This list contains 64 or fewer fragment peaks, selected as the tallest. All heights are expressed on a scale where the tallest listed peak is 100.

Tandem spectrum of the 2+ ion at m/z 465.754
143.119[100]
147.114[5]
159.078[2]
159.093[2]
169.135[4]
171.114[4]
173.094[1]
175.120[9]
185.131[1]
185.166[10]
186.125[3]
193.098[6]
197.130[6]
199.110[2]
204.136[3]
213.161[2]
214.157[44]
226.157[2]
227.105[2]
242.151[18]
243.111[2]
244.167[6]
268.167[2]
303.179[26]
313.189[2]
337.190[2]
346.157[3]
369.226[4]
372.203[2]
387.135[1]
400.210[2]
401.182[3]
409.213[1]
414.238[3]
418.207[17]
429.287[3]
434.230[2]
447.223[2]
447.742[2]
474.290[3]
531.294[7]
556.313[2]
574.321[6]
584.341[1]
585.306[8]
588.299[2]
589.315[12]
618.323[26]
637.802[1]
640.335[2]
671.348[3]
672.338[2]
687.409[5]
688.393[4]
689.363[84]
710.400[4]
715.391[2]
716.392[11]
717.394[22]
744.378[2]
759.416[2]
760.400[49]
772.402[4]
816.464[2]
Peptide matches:
- VAAAAATEAR, probability 95%
PTMs: none
Bonds covered: 5 of 9
From protein: Attractin (ATRN, O75882)
Taxon: Homo sapiens
Neutral mass: 929.493 Da
Order not shown by the fragments: V1-A2, A5-T7, E8-A9
Fragment annotation:
143.119 a2
171.114 b2
173.094 int AT
175.120 y1
214.157 a3
242.151 b3
313.189 b4
556.313 b7
618.323 y6
671.348 y7-H2O
672.338 y7-NH3
689.363 y7
760.400 y8

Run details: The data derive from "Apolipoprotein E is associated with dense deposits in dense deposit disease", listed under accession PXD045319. Sample origin: Homo sapiens. Conditions of this sample: material: laser-microdissected glomeruli (FFPE kidney biopsy); clinical group: C3 glomerulonephritis. Proteins were digested with trypsin.